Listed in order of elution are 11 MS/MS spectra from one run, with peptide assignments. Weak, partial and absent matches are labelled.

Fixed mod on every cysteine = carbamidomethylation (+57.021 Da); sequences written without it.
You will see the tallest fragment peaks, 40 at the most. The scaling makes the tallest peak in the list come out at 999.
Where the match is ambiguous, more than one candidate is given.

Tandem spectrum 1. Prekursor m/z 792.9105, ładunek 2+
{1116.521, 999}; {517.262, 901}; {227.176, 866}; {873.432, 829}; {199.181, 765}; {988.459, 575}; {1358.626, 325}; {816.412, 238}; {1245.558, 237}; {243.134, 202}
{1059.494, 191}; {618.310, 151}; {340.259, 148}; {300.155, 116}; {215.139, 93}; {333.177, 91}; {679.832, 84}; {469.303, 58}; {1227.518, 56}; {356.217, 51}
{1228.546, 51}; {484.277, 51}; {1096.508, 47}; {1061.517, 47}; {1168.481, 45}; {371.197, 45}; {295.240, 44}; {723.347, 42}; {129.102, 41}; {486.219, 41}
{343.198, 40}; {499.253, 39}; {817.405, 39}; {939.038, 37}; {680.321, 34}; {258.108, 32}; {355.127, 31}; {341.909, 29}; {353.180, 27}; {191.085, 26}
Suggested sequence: LILEGAN[Deamidated]GPTTPSGEK
Probability: 0.99
Calculated mass: 1583.8043 Da | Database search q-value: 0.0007 | From protein: Glutamate dehydrogenase (bb8, Q9VCN3)
Fragment annotation: 129.102 [y1-H2O] | 199.181 [a2] | 215.139 [internal-LE-CO] | 227.176 [b2] | 243.134 [internal-LE] | 258.108 [internal-EGA] | 300.155 [internal-LEG] | 333.177 [y3] | 340.259 [b3] | 356.217 [internal-ILE] | 469.303 [b4] | 486.219 [y10-NH3++] | 499.253 [y5-H2O] | 517.262 [y5] | 618.310 [y6] | 679.832 [y14++] | 816.412 [y8] | 873.432 [y9] | 988.459 [y10] | 1059.494 [y11] | 1116.521 [y12] | 1245.558 [y13]

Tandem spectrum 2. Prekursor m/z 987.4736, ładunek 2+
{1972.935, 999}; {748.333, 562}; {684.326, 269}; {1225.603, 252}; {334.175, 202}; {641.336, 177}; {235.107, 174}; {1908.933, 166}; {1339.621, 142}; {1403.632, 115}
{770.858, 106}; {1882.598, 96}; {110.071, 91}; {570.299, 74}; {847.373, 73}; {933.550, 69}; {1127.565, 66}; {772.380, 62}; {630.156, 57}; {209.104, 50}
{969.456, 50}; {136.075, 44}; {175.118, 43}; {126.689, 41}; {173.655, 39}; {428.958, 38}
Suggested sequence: AYVVHAEENLVPEM[Oxidation]EAR via the M+1 peak
Probability: 0.80
Other possibilities: AYVVHAEENLVP[Oxidation]EMEAR via the M+1 peak [0.05]
The peaks do not settle the modification site.
From protein: Dynein axonemal heavy chain 7 (Dhc36C, A0A6H2EJG3)
Fragment annotation, taking the likeliest candidate: 110.071 [imm H] | 136.075 [imm Y] | 175.118 [y1] | 209.104 [internal-HA] | 235.107 [b2] | 334.175 [b3] | 570.299 [b5] | 641.336 [b6] | 684.326 [y6-CH4SO] | 748.333 [y6] | 770.858 [y13++] | 1225.603 [b11] | 1403.632 [y12] | 1972.935 [p]

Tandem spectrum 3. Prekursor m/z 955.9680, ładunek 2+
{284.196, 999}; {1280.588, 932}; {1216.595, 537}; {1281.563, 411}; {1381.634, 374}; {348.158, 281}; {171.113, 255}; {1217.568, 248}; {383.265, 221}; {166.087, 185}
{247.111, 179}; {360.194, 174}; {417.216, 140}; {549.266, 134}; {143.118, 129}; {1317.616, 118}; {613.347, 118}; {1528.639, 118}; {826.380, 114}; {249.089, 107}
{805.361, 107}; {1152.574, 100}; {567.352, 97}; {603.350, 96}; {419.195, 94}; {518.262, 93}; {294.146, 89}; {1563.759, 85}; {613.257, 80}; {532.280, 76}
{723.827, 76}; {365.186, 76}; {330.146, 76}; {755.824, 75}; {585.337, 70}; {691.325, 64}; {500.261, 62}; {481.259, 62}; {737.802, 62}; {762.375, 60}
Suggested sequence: GIIVM[Oxidation]TPDLENVM[Dioxidation]TAMK
Probability: 0.20
Other possibilities: GIIVM[Oxidation]TPDLENVMTAM[Dioxidation]K [0.20]; anything else [0.60]
The peaks do not settle the modification site.
Fragment annotation, taking the likeliest candidate: 143.118 [a2] | 171.113 [b2] | 247.111 [internal-VM[Oxidation]] | 249.089 [internal-M[Oxidation]T] | 284.196 [b3] | 330.146 [internal-VM[Oxidation]T-H2O] | 348.158 [internal-VM[Oxidation]T] | 360.194 [internal-IVM[Oxidation]] | 383.265 [b4] | 567.352 [b6-CH4SO] | 691.325 [y12++] | 755.824 [y13-H2O++] | 805.361 [y14-H2O++] | 826.380 [y7] | 1280.588 [y11] | 1381.634 [y12]

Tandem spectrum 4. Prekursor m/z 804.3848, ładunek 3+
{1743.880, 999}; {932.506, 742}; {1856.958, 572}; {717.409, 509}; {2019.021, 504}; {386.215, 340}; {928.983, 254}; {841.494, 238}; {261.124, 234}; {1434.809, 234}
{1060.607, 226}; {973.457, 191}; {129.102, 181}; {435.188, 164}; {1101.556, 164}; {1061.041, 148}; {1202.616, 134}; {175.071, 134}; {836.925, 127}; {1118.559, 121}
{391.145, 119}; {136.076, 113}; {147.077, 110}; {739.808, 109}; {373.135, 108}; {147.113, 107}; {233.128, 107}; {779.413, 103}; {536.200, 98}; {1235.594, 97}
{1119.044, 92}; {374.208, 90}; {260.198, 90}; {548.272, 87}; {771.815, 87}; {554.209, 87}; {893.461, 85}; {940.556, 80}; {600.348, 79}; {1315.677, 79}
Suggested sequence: SSDTYIADLELTKDEETIPNR via the M+1 peak
Probability: 0.90
Calculated mass: 2409.1547 Da | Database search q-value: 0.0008
Fragment annotation: 136.076 [imm Y] | 147.077 [a2] | 175.071 [b2] | 373.135 [b4-H2O] | 386.215 [y3] | 391.145 [b4] | 536.200 [b5-H2O] | 554.209 [b5] | 600.348 [y5] | 779.413 [y13++] | 836.925 [y14++] | 928.983 [y16++] | 973.457 [y8] | 1061.041 [y18++] | 1101.556 [y9] | 1118.559 [y19++] | 1202.616 [y10] | 1315.677 [y11] | 1743.880 [y15] | 1856.958 [y16]

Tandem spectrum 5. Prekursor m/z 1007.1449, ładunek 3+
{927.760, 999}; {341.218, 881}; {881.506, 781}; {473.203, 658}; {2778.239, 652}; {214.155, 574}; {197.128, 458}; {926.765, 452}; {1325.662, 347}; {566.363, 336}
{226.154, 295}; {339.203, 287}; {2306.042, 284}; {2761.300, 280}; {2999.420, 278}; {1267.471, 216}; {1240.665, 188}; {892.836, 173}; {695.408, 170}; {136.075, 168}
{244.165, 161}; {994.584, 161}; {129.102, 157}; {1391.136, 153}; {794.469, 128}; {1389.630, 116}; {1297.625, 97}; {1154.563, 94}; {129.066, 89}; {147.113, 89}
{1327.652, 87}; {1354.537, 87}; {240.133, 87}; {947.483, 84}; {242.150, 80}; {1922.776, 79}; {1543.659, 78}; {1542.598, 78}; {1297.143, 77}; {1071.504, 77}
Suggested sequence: QLPPYN[Deamidated]GWGSYEDSVGNCISVEPKPPK
Probability: 0.75
Other possibilities: QLPPYNGWGSYEDSVGN[Deamidated]CISVEPKPPK [0.10]; QLPPYNGWGSYEDSVGNCISVEPKPPK via the M+1 peak [0.05]
Deamidation and a 13C precursor both add about 1 Da.
Fragment annotation, taking the likeliest candidate: 129.102 [y1-H2O] | 136.075 [imm Y] | 147.113 [y1] | 214.155 [a2] | 226.154 [y2-H2O] | 242.150 [b2] | 244.165 [y2] | 339.203 [b3] | 341.218 [y3] | 473.203 [internal-PPYN[Deamidated]] | 566.363 [y5] | 695.408 [y6] | 794.469 [y7] | 881.506 [y8] | 926.765 [y25+++] | 994.584 [y9] | 1389.630 [y25++] | 2306.042 [y21] | 2778.239 [y25]

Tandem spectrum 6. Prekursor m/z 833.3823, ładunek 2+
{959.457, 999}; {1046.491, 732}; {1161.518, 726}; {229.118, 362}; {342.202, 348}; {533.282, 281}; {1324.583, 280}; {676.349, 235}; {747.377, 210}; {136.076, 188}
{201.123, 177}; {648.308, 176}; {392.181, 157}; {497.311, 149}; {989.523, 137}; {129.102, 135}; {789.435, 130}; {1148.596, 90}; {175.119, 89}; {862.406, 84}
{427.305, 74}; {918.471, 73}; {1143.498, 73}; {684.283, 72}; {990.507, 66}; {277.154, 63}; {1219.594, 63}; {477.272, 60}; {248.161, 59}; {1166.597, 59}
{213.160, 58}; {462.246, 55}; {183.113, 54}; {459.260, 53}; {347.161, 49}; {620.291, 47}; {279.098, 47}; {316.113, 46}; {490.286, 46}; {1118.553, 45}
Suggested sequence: LDLYDSPDVDAWTR
Probability: 0.90
Calculated mass: 1664.7682 Da | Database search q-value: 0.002 | From protein: Cytosol aminopeptidase (S-Lap5, Q8T4F1)
Fragment annotation: 136.076 [imm Y] | 175.119 [y1] | 201.123 [a2] | 229.118 [b2] | 277.154 [internal-LY] | 279.098 [internal-YD] | 342.202 [b3] | 392.181 [internal-DLY] | 462.246 [y3] | 533.282 [y4] | 620.291 [b5] | 648.308 [y5] | 747.377 [y6] | 862.406 [y7] | 959.457 [y8] | 1046.491 [y9] | 1143.498 [y10-H2O] | 1161.518 [y10] | 1324.583 [y11]

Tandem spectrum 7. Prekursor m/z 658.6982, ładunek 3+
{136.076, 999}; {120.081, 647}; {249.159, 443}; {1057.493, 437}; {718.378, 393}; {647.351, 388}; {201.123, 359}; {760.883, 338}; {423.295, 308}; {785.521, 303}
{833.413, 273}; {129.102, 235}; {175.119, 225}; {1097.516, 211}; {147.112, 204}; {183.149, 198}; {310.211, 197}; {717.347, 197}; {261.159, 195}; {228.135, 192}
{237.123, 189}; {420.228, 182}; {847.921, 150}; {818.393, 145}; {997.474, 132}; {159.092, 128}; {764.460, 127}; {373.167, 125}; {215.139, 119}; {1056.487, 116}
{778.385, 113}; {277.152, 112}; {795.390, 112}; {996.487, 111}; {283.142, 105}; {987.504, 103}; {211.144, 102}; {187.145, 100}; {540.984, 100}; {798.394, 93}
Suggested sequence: PIVLVGQGITYDAGGLCLK
Probability: 0.99
Calculated mass: 1973.0656 Da | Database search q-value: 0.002 | From protein: Cytosol aminopeptidase (S-Lap1, Q9VSM6)
Fragment annotation: 129.102 [y1-H2O] | 136.076 [imm Y] | 147.112 [y1] | 183.149 [a2] | 187.145 [internal-IT-CO] | 211.144 [b2] | 215.139 [internal-IT] | 228.135 [internal-GGL] | 310.211 [b3] | 420.228 [y3] | 423.295 [b4] | 647.351 [y6] | 718.378 [y7] | 764.460 [b8] | 833.413 [y8] | 996.487 [y9] | 1097.516 [y10]

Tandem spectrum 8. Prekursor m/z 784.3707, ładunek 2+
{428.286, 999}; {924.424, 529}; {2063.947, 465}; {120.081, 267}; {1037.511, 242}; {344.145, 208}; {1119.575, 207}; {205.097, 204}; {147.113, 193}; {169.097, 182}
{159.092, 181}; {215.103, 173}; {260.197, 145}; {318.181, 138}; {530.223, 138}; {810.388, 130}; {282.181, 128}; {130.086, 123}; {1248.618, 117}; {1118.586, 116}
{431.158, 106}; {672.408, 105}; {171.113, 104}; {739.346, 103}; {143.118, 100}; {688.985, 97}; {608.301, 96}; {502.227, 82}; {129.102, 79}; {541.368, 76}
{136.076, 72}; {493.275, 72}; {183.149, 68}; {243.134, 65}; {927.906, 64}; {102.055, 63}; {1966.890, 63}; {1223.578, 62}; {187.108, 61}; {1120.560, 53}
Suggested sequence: VDEWINAMDQFAK via the M+1 peak
Probability: 0.99
Calculated mass: 1565.7184 Da | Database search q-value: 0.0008 | From protein: Dynein heavy chain at 16F (Dhc16F, Q9VWZ3)
Fragment annotation: 102.055 [imm E] | 120.081 [imm F] | 129.102 [y1-H2O] | 130.086 [y1-NH3] | 147.113 [y1] | 159.092 [imm W] | 187.108 [a2] | 215.103 [b2] | 344.145 [b3] | 431.158 [internal-DEW] | 493.275 [y4] | 502.227 [a4] | 530.223 [b4] | 608.301 [y5] | 739.346 [y6] | 810.388 [y7] | 924.424 [y8] | 1037.511 [y9] | 1223.578 [y10]

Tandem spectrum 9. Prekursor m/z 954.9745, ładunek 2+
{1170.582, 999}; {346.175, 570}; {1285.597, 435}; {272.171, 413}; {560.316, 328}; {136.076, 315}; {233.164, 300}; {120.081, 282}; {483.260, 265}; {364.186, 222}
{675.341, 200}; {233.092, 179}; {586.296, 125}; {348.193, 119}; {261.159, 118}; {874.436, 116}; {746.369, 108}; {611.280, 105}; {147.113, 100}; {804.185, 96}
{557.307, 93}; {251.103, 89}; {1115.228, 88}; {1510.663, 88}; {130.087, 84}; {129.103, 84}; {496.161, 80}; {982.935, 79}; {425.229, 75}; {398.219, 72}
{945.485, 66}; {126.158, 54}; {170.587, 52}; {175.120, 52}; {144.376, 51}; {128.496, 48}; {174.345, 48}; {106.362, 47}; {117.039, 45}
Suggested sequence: YSLFIDPQAQAN[Deamidated]NWLK
Probability: 0.95
Calculated mass: 1907.9418 Da | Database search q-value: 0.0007 | From protein: Dynein heavy chain at 62B (Dhc62B, Q7KVA7)
Fragment annotation: 120.081 [imm F] | 129.103 [y1-H2O] | 130.087 [y1-NH3] | 136.076 [imm Y] | 147.113 [y1] | 233.092 [b2-H2O] | 233.164 [internal-LF-CO] | 251.103 [b2] | 261.159 [internal-LF] | 346.175 [b3-H2O] | 364.186 [b3] | 560.316 [y4] | 675.341 [y5] | 746.369 [y6] | 874.436 [y7] | 945.485 [y8] | 1170.582 [y10] | 1285.597 [y11]

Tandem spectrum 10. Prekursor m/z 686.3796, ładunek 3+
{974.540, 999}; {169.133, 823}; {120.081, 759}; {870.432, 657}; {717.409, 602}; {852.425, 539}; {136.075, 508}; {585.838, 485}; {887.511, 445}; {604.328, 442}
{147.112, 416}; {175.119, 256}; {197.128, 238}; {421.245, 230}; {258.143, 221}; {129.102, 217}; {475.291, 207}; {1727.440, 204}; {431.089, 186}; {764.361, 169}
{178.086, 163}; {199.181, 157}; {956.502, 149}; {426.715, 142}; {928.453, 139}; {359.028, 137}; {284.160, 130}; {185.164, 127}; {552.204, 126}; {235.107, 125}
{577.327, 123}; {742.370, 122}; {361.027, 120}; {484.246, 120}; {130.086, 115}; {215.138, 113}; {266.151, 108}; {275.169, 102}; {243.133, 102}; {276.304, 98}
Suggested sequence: QPLVM[Oxidation]ETAPVSGLLESLQK via the M+1 peak
Probability: 0.45
Other possibilities: QPLVMETAP[Oxidation]VSGLLESLQK via the M+1 peak [0.40]
The peaks do not settle the modification site.
From protein: Dynein heavy chain at 62B (Dhc62B, Q7KVA7)
Fragment annotation, taking the likeliest candidate: 129.102 [y1-H2O] | 130.086 [y1-NH3] | 147.112 [y1] | 258.143 [y2-NH3] | 266.151 [internal-PVS-H2O] | 275.169 [y2] | 284.160 [internal-PVS] | 421.245 [b4-NH3] | 475.291 [y4] | 577.327 [y11-NH3++] | 585.838 [y11++] | 604.328 [y5] | 717.409 [y6] | 887.511 [y8] | 974.540 [y9]

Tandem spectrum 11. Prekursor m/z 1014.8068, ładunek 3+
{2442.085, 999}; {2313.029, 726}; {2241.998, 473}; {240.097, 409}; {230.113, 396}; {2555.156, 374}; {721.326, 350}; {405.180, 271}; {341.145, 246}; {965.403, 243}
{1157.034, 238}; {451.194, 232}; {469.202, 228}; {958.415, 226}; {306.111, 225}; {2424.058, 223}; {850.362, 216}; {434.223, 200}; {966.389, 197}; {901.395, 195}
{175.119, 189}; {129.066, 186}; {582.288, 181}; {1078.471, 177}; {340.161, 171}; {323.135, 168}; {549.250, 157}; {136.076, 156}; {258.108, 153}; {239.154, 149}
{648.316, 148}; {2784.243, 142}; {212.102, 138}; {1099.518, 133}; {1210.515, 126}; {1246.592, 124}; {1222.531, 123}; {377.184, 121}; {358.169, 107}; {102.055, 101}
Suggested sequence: EQTQLEADLVDCVMYFHQSVVDASEK via the M+1 peak
Probability: 0.90
Calculated mass: 3040.3794 Da | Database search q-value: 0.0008 | From protein: Dynein, axonemal, heavy chain 3, isoform D (Dnah3, Q9VZ77)
Fragment annotation: 102.055 [a1] | 136.076 [imm Y] | 230.113 [a2] | 240.097 [b2-H2O] | 258.108 [b2] | 340.161 [internal-QTQ-H2O] | 341.145 [b3-H2O] | 358.169 [internal-QTQ] | 434.223 [y4] | 469.202 [b4-H2O] | 549.250 [y5] | 582.288 [b5-H2O] | 648.316 [y6] | 1099.518 [y10] | 1157.034 [y20++] | 1246.592 [y11] | 2241.998 [y19] | 2313.029 [y20] | 2424.058 [y21-H2O] | 2442.085 [y21] | 2555.156 [y22] | 2784.243 [y24]

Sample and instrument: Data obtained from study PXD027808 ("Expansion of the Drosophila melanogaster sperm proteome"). Taxon: Drosophila melanogaster. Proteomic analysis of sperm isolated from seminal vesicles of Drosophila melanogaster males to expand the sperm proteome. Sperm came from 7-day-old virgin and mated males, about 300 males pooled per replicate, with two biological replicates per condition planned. Protease for the digest: trypsin. Note that the instrument was Q Exactive.